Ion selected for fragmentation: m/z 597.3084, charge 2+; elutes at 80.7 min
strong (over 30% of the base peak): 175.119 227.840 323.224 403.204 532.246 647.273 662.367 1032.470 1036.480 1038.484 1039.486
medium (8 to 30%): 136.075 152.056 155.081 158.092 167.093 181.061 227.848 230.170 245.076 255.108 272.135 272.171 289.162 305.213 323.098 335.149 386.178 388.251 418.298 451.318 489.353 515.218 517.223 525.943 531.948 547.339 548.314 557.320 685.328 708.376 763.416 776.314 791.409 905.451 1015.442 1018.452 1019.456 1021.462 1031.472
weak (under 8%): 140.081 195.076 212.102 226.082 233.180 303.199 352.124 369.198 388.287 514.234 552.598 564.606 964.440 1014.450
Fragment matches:
y1-NH3+: 158.092
y1+: 175.119
y2-NH3+: 272.135
y2+: 289.162
whole tag: 305.213
y3-NH3+: 386.178
y3+: 403.204
b1+: 418.298
y4-H2O+: 514.234
y4-NH3+: 515.218
y4+: 532.246
b2+: 547.339
y5+: 647.273
b3+: 662.367
a4+: 763.416
y6+: 776.314
b4+: 791.409
b5+: 905.451
Best hit: (+304.21)-LEDENNR
Assignment confidence: 99%
Modifications: a TMTpro tag on the N-terminus; Chemical formula: C42[13C]7H81N13[15N]2O19; Precursor error: +1.2 ppm; Taxon: Homo sapiens; Observed mass: 1192.602 Da; Order taken from the database: none

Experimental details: The origin of the sample is Homo sapiens. The sample: method: TMTpro 18-plex, Orbitrap HCD MS2. Proteins were cut into peptides with trypsin. The peptide ions were fragmented by HCD.